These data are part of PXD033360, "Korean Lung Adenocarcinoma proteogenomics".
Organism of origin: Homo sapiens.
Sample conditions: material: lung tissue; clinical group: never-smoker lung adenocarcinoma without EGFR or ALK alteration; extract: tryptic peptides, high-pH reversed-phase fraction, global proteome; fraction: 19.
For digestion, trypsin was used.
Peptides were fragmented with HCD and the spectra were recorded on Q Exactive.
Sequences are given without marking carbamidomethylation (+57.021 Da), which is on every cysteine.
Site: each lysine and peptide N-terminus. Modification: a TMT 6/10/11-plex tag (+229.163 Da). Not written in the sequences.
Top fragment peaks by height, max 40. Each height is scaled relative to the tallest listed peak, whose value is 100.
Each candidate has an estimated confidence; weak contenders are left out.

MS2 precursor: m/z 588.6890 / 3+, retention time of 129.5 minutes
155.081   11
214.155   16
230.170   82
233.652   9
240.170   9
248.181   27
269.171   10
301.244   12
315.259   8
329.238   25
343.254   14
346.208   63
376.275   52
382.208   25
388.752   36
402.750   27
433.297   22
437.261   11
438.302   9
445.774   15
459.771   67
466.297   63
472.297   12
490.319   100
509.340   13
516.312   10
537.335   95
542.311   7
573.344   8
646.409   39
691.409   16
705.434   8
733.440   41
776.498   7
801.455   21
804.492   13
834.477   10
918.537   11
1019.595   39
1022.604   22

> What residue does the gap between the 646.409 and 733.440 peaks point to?
gap=87.031; residue=serine (S); residue mass=87.032

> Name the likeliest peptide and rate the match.
VHAPGLNLSGVGGK
Posterior probability: 99%

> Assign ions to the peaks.
mz,ion
490.319,y3+
537.335,b3+
230.170,intact tag
459.771,b7++
466.297,b2+
346.208,b5++
376.275,y1+
733.440,y6+
646.409,y5+
402.750,b6++
382.208,internal PGLN
329.238,b1+
433.297,y2+
691.409,b5+
509.340,a3+
804.492,b6+
301.244,a1+
155.081,internal PG
918.537,b7+
269.171,b3++
516.312,b8++
233.652,b2++
438.302,a2+
776.498,a6+

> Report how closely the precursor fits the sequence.
Calculation gives m/z 588.6893, hence an error of -0.4 ppm.

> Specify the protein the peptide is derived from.
Neuroblast differentiation-associated protein AHNAK (AHNAK, Q09666), residues 5324 to 5337.